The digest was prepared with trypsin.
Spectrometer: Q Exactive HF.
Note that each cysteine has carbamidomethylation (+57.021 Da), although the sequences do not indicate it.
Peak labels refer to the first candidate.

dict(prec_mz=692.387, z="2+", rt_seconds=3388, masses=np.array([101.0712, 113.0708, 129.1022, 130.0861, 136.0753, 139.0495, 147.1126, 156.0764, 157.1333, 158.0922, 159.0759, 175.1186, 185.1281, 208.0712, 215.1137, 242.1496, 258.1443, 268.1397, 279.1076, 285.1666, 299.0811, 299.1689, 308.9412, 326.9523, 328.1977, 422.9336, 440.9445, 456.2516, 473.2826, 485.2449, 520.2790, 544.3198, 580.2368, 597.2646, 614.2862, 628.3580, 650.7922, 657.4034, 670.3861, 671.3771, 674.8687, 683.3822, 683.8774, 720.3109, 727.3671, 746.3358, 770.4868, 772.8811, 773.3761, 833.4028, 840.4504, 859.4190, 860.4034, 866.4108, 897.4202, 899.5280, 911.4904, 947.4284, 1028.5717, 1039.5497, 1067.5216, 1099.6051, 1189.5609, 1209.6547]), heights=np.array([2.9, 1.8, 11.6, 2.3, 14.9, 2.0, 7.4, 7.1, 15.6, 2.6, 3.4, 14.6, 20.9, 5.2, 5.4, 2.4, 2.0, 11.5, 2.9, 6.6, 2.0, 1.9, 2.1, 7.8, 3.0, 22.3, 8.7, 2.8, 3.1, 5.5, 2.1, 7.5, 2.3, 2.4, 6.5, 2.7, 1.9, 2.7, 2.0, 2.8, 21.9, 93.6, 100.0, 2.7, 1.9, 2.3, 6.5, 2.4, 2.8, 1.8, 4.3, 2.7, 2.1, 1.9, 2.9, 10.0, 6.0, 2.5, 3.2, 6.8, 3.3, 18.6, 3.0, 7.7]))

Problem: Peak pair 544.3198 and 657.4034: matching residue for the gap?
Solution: The spacing comes out at 113.0836. That corresponds to leucine or isoleucine (L/I), residue mass 113.0841.

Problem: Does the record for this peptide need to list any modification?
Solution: No reportable modification.

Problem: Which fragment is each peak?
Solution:
- y1, 175.1186
- y4, 473.2826
- y5, 544.3198
- y6, 657.4034
- y7, 770.4868
- y8, 899.5280
- y9, 1028.5717
- y10, 1099.6051
- y11²⁺, 628.3580
- b2, 285.1666
- b4, 485.2449
- b5, 614.2862
- b6, 727.3671
- b7, 840.4504
- b8, 911.4904
- b8²⁺, 456.2516
- b9, 1039.5497
- b9²⁺, 520.2790
- b11, 1209.6547
- y1-NH3, 158.0922
- y2-NH3, 215.1137
- y3-NH3, 328.1977
- b2-NH3, 268.1397
- b5-NH3, 597.2646
- a1, 101.0712
- p-H2O²⁺, 683.3822
- p-NH3²⁺, 683.8774
- int. LA-CO, 157.1333
- int. LA, 185.1281
- int. QL, 242.1496
- int. QLG, 299.1689

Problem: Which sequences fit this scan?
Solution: QRAEELLAQLGR
Posterior probability: 0.99
Runners-up: none close

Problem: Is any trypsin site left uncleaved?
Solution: 1, located after R2.